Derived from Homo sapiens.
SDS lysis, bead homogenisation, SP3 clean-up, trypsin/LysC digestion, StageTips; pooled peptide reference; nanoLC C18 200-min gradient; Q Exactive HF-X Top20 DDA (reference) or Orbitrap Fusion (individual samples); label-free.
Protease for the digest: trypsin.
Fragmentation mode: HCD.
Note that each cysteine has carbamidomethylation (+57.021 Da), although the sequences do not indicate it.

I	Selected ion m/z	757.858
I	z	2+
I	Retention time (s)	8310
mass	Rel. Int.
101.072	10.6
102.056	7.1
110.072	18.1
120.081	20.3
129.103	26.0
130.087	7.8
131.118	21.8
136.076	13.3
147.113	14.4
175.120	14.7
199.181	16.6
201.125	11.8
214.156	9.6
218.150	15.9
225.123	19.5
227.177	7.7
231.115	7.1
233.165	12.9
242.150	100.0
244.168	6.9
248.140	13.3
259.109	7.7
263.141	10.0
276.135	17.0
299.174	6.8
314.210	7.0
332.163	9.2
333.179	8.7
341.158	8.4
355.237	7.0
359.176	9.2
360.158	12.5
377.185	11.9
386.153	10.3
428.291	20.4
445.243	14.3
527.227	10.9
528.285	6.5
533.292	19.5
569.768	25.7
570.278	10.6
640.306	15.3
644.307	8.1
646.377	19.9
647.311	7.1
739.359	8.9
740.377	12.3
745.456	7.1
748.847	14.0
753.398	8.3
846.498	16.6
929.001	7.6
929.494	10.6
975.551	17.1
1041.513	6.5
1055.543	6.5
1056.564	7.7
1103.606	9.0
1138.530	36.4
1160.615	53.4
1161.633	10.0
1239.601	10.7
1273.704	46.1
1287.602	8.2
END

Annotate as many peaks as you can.
341.158 = y3 | 527.227 = y5 | 640.306 = y6 | 753.398 = y7 | 1138.530 = y10 | 569.768 = y10²⁺ | 1239.601 = y11 | 276.135 = b2 | 377.185 = b3 | 259.109 = b2-NH3 | 359.176 = b3-H2O | 360.158 = b3-NH3 | 1041.513 = b9-H2O | 647.311 = b11-H2O²⁺ | 101.072 = a1 | 248.140 = a2 | 748.847 = precursor-H2O²⁺ | 355.237 = int(QLL) | 386.153 = int(PCQ) | 110.072 = imm. H | 120.081 = imm. F

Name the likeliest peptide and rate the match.
QFTPCQLLADHAN (99%)

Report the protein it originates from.
Trifunctional enzyme subunit alpha, mitochondrial (HADHA, P40939), residues 743 to 755.

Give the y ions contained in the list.
y3, y5, y6, y7, y10 and y11.